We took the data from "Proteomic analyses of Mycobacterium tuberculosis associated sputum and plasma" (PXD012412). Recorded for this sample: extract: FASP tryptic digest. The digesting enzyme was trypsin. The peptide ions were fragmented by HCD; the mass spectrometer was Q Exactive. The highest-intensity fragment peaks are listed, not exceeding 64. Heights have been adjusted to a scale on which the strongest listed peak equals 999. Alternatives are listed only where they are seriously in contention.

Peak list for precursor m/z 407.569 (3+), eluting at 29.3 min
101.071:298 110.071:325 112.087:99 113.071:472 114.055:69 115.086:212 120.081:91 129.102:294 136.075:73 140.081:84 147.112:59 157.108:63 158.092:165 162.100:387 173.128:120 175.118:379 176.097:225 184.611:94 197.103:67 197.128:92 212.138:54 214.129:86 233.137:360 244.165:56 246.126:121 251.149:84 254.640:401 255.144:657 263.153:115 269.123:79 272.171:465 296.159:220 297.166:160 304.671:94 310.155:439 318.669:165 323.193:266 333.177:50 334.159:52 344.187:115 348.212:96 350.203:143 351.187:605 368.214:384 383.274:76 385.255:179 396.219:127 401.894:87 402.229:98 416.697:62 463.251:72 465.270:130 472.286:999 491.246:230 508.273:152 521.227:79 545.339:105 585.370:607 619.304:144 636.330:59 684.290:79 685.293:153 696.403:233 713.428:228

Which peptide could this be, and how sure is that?
RGHR[Deamidated]QLSLPR
Reliability: 90%

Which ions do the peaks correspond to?
175.118 -> y1, 272.171 -> y2, 385.255 -> y3, 472.286 -> y4, 585.370 -> y5, 713.428 -> y6, 214.129 -> b2, 351.187 -> b3, 176.097 -> b3(2+), 508.273 -> b4, 254.640 -> b4(2+), 636.330 -> b5, 318.669 -> b5(2+), 157.108 -> y1-H2O, 158.092 -> y1-NH3, 255.144 -> y2-NH3, 696.403 -> y6-NH3, 348.212 -> y6-H2O(2+), 197.103 -> b2-NH3, 333.177 -> b3-H2O, 334.159 -> b3-NH3, 491.246 -> b4-NH3, 246.126 -> b4-NH3(2+), 619.304 -> b5-NH3, 310.155 -> b5-NH3(2+), 323.193 -> a3, 401.894 -> precursor-NH3(3+), 101.071 -> imm(Q), 110.071 -> imm(H), 112.087 -> imm(R-NH3), 402.229 -> precursor-NH3(3+) iso1

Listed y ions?
y1, y2, y3, y4, y5 and y6.

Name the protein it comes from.
Proline-rich protein 4 (PRR4, Q16378, Homo sapiens), residues 97 to 106.

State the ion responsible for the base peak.
The peak at m/z 472.286 belongs to y4, i.e. the last 4 residues (SLPR), charge 1+.